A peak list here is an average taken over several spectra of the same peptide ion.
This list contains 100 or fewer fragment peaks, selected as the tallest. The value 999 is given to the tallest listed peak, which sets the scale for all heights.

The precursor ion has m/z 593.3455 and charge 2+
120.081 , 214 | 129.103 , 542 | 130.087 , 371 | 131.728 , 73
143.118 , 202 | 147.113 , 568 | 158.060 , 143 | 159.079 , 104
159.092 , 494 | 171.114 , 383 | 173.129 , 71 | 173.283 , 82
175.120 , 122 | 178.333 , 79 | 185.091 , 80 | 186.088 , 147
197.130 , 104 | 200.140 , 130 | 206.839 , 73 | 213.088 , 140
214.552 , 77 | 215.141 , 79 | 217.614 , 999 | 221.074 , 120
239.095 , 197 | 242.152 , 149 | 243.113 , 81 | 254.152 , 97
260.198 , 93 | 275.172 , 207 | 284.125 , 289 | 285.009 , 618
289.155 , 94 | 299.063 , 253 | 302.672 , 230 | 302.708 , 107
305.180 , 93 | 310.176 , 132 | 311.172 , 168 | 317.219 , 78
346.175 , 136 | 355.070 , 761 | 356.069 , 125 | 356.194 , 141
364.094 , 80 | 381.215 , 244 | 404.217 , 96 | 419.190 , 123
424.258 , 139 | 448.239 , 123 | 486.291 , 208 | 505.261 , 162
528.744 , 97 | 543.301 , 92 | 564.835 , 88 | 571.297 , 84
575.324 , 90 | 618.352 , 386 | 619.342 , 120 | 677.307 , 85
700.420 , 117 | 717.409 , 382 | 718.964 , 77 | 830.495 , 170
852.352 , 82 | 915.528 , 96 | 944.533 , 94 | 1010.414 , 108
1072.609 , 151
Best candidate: LGANLVLTEGAK
Chance of being right: 99%
Protein match: Cysteine synthase A (cysK, P0ABK5); Position in protein: 107-118; Residues whose order the peaks leave open: G10-A11
Interpreted peaks: 147.113 -> y1; 129.103 -> y1-H2O; 618.352 -> y6; 171.114 -> b2; 717.409 -> y7; 130.087 -> y1-NH3; 275.172 -> y3; 143.118 -> a2; 830.495 -> y8; 505.261 -> y5; 1072.609 -> y11; 242.152 -> b3; 356.194 -> b4; 200.140 -> y2-H2O; 404.217 -> y4; 944.533 -> y9; 243.113 -> int(GAN)

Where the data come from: Sample organism: Escherichia coli. The method of fragmentation was HCD.